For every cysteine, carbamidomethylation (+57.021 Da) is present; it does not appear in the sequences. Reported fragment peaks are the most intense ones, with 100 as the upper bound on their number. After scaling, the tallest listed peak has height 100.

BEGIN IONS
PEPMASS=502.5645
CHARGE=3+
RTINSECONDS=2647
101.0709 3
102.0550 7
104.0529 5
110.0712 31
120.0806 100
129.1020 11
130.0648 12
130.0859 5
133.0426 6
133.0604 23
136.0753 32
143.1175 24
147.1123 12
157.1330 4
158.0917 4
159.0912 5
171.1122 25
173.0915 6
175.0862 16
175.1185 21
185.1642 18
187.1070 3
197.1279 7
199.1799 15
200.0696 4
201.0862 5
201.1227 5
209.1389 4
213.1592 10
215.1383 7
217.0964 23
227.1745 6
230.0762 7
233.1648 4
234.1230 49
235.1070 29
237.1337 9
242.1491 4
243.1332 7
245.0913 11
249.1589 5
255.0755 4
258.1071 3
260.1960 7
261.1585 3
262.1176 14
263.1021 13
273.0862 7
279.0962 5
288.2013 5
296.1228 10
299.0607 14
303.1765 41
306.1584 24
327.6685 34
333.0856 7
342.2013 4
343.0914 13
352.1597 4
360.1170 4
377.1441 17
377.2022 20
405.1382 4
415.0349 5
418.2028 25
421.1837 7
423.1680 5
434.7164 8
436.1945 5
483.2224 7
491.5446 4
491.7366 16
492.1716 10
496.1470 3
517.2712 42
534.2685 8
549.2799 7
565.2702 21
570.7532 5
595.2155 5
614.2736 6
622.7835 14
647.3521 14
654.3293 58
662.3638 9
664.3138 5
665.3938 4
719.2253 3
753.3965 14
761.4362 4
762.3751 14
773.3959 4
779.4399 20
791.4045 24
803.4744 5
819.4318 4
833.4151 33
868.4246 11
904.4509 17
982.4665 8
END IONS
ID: NFDFNDVHVDGAR, very strong
Calculated monoisotopic mass: 1504.6695 Da
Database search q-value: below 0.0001
Protein: NADH dehydrogenase [ubiquinone] 1 alpha subcomplex subunit 9, mitochondrial (LOC116308660, A0A6P8JF47)
Measured neutral mass: 1504.672 Da
Stretches of unproven order: N1-F2, G11-A12
Matched peaks: H immonium at 110.0712; F immonium at 120.0806; y1-NH3 at 158.0917; y1 at 175.1185; VH-CO internal at 209.1389; ND internal at 230.0762; a2 at 234.1230; FD-CO internal at 235.1070; VH internal at 237.1337; b2-NH3 at 245.0913; b2 at 262.1176; FD internal at 263.1021; y3 at 303.1765; y6 2+ at 327.6685; DVH internal at 352.1597; b3-NH3 at 360.1170; b3 at 377.1441; y7 2+ at 377.2022; y4 at 418.2028; y8 2+ at 434.7164; y9-NH3 2+ at 483.2224; y9 2+ at 491.7366; DFND internal at 492.1716; y5 at 517.2712; y10 2+ at 565.2702; y11-NH3 2+ at 614.2736; y11 2+ at 622.7835; y6 at 654.3293; y7 at 753.3965; y8 at 868.4246; y9 at 982.4665
Likely also present: VAADLIDMR [z=2] - b2 at 171.1122; b3 at 242.1491; y2 at 306.1584; y3 at 421.1837; y4 at 534.2685; y5 at 647.3521; y6 at 762.3751; y7 at 833.4151; y8 at 904.4509

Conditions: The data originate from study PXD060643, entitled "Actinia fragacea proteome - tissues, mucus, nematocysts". Organism of origin: Actinia fragacea. Experimental condition: material: nematocysts; extract: SDT buffer protein extract, trypsin digest. The digestion used trypsin. The spectra were recorded on Q Exactive HF.